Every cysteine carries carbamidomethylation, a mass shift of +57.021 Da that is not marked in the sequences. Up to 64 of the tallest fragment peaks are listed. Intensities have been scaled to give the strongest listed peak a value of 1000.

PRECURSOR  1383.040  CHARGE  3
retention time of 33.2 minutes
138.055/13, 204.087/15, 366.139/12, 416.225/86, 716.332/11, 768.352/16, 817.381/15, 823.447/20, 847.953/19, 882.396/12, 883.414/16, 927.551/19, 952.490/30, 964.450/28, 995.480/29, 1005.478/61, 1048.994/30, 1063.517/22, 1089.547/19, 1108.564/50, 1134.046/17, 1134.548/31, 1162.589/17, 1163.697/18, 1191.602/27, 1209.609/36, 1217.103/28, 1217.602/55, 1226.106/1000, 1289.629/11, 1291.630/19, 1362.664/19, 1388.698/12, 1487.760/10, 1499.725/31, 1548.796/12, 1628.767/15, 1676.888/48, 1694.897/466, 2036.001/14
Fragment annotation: {"416.225": "y(4)", "716.332": "y(7)", "817.381": "y(8)", "964.450": "y(9)", "1063.517": "y(10)", "1162.589": "y(11)", "1291.630": "y(12)", "1362.664": "y(13)", "1499.725": "y(14)", "1628.767": "y(15)", "883.414": "y(16)^2", "1005.478": "y(18)^2", "1048.994": "y(19)^2", "1134.046": "y(21)^2", "1226.106": "y(23)^2", "1217.103": "y(23)-H2O^2", "1217.602": "y(23)-NH3^2", "1134.548": "y(21)^2 iso1"}
Peptide: (+42.01)-IYKVEIDTKSYWKALGISPFHEHAEVVFTANDSGPR
Confidence: 0.90
Lower-ranked matches: none found
Monoisotopic mass: 4146.0851 Da
Intensity explained: 62%
Protein match: Transthyretin (TTR, P02766)
Protein positions: 88-123
Residues whose order the peaks leave open: I1-K13, A14-L15, G16-I17, P19-F20, A30-D32, S33-R36

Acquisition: Material from Homo sapiens was analysed. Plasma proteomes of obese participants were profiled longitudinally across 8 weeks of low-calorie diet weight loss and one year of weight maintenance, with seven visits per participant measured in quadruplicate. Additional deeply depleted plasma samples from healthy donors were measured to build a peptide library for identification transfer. The sample: material: blood plasma. Spectra were acquired by HCD fragmentation.